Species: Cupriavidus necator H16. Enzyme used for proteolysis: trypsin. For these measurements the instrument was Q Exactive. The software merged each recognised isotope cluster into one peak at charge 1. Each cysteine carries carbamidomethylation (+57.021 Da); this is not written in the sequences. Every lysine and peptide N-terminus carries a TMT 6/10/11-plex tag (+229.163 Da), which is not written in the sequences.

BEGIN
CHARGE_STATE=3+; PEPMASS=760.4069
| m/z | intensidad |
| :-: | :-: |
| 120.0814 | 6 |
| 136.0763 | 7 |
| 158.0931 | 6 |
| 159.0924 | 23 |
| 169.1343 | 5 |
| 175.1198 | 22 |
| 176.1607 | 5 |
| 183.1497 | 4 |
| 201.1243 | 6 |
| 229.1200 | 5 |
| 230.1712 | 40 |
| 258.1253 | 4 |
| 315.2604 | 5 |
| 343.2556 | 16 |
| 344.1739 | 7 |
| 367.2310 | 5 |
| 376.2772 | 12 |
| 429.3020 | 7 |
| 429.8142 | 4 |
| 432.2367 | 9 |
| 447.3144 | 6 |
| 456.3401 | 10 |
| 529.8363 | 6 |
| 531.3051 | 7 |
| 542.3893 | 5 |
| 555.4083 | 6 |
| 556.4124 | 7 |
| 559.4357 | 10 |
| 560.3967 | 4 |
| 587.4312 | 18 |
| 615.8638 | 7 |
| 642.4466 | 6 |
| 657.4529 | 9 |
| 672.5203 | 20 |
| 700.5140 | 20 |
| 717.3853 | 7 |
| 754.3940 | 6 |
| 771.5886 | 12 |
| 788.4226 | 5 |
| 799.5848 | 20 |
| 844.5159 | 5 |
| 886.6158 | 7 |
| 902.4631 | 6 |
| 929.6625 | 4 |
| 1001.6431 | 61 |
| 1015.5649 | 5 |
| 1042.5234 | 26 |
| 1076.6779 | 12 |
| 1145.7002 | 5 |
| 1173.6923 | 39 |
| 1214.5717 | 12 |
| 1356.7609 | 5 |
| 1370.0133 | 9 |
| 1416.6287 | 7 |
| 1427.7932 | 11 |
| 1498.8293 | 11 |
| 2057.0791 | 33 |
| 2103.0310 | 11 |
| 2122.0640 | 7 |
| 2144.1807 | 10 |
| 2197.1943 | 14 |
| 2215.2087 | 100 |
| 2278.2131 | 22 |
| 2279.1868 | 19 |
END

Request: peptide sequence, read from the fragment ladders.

Precursor record: m/z 760.4069 | charge 3+ | neutral mass 2278.199 Da.

y series, C-terminal end first, starting from the mass of water plus a proton (19.018):
y1 175.1198: +156.1020 = R
y3 432.2367: +257.1169 = a gap (could be A + W, or E + Q, in either order)
y4 531.3051: +99.0684 = V
y5 717.3853: +186.0802 = W
y6 788.4226: +71.0373 = A
y7 902.4631: +114.0405 = N
Mass difference, last y ion to MH+: 1376.74 = residues not identified by this step

b ladder (N-terminus first), start = proton (1.007):
b1 587.4312: +586.4239 = K(+229.16) with the terminal +229.16
b2 700.5140: +113.0828 = L/I
b3 799.5848: +99.0708 = V
b4 886.6158: +87.0310 = S
b5 1001.6431: +115.0273 = D
b7 1173.6923: +172.0492 = a gap (could be D + G, in either order)

Joining the ladders at b 1173.6923 and y 902.4631: 204.06 = a gap (could be G + M(+15.99), in either order)

Result: KLVSD[gap 172.0492][gap 204.06]NAWV[gap 257.1169]R, incomplete where a mass is shown. Leu and Ile weigh the same, so both are written L.

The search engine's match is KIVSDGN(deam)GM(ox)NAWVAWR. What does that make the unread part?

The gap of 172.0492 is GN(deam), calculated 172.048.
The gap of 204.06 is GM(ox), calculated 204.057.
The gap of 257.1169 is AW, calculated 257.116.
Peptide mass: 2278.193 Da (calculated).

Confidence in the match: 0.98
Interpreted peaks:
* 158.0931 = y1-NH3+
* 159.0924 = immonium W
* 175.1198 = y1+
* 230.1712 = cleaved tag
* 344.1739 = y2-NH3+
* 432.2367 = y3+
* 529.8363 = b6++
* 531.3051 = y4+
* 559.4357 = a1+
* 587.4312 = b1+
* 615.8638 = b8++
* 672.5203 = a2+
* 700.5140 = b2+
* 717.3853 = y5+
* 771.5886 = a3+
* 788.4226 = y6+
* 799.5848 = b3+
* 886.6158 = b4+
* 902.4631 = y7+
* 1001.6431 = b5+
* 1042.5234 = y9-CH4SO+
* 1145.7002 = a7+
* 1173.6923 = b7+
* 1214.5717 = y11-CH4SO+
* 1416.6287 = y13-CH4SO+
* 1427.7932 = b10-CH4SO+
* 1498.8293 = b11-CH4SO+